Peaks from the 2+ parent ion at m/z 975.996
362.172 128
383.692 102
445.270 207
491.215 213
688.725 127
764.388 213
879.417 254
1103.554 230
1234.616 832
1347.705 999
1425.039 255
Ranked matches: {"TLM(+15.99)ELLNQLDGFDQLGK": "good, 90%"}
Intensity explained: 80% | Bond coverage: 7 of 16 | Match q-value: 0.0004
Interpreted peaks:
  362.172 b3
  445.270 y4
  491.215 b4
  764.388 y7
  879.417 y8
  1234.616 y11
  1347.705 y12

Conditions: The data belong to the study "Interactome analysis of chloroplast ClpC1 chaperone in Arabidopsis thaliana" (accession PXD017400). Species of origin: Arabidopsis thaliana. Experimental condition: material: rosette leaf, StrepTactin affinity eluate. Digestion enzyme: trypsin. Analysis was carried out on Q Exactive.